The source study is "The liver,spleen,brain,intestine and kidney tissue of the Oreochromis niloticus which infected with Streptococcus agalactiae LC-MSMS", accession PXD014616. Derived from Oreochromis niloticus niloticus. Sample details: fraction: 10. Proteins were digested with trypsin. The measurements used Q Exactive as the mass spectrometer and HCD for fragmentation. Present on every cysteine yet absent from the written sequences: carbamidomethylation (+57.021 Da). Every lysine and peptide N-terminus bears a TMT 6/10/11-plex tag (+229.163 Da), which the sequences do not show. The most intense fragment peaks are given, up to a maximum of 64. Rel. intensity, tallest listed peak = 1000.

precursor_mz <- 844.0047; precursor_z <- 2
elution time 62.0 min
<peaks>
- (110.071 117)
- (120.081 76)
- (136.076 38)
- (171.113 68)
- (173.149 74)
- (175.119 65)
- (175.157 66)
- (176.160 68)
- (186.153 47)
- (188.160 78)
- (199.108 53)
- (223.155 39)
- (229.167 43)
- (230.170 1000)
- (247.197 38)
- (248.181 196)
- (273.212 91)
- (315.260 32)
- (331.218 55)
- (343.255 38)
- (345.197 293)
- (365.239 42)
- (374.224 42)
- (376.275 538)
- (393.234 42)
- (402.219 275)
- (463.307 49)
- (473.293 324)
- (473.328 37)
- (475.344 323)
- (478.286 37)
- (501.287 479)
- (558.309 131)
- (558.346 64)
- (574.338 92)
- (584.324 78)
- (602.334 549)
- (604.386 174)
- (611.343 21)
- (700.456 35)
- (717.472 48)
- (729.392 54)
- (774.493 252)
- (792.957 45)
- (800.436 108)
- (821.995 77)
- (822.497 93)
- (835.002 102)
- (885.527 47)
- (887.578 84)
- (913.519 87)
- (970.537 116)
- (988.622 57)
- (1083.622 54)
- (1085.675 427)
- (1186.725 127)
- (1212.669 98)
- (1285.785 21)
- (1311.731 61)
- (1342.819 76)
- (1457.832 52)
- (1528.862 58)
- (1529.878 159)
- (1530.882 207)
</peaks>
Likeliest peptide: DGVTPTLGLEVK (99%)
Molecular formula: C70[13C]8H133N15[15N]2O23 | Calculated mass: 1685.9969 Da | Precursor mass error: -1.2 ppm | Matched intensity: 72% | Cleavages seen: 11 of 11 | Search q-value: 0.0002 | Protein match: Integrin subunit alpha 1 (ITGA1, A0A669F7F4) | Location: 999-1010 | Organism: Oreochromis niloticus | Order taken from the database: none
Explained peaks:
  230.170 whole tag
  602.334 b4
  376.275 y1
  501.287 b3
  1085.675 y8
  473.293 a3
  475.344 y2
  345.197 b1
  402.219 b2
  774.493 y5
  604.386 y3
  1186.725 y9
  970.537 b8
  800.436 b6
  835.002 prec-18^2+
  1212.669 b10
  574.338 a4
  913.519 b7
  887.578 y6
  584.324 b4-18
  1342.819 y11
  171.113 int LG
  1311.731 b11
  988.622 y7
  1083.622 b9
  199.108 int TP
  717.472 y4
  885.527 a7
  374.224 a2
  1285.785 y10
  611.343 int PTLGLE